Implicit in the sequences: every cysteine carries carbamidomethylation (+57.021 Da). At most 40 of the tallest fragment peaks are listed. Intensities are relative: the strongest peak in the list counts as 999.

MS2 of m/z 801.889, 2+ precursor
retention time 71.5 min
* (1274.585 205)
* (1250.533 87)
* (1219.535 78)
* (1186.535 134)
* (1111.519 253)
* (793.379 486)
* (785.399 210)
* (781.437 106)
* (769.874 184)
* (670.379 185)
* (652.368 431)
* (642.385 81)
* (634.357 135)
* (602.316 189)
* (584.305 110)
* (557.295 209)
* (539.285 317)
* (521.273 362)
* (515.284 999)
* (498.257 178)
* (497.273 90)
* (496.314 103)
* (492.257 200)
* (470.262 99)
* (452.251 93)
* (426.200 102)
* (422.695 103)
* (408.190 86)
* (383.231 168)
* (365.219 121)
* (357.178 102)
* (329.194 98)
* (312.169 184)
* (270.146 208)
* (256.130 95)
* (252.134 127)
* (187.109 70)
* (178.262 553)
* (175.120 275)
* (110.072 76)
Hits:
#1 RGAVFSSNYEYPGR (prob. 0.90)
Mods: none
Elemental formula: C71H103N21O22
Organism: Rhizobium etli
Fragment ions:
y(1): 175.120
y(3)-NH3: 312.169
y(3): 329.194
y(4): 492.257
p-NH3^2+: 793.379
b(10): 1111.519
y(10): 1219.535
b(11): 1274.585

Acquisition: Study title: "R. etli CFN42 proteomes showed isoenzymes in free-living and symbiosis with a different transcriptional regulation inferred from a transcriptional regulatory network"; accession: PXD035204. Species: Rhizobium etli CFN 42. Recorded for this sample: strain: CFN42; material: bacteroids from root nodules; setting: symbiosis with Phaseolus vulgaris; time: 18 days post-inoculation. Enzymatic digestion was performed using trypsin. Instrument: LTQ (fragmentation by HCD).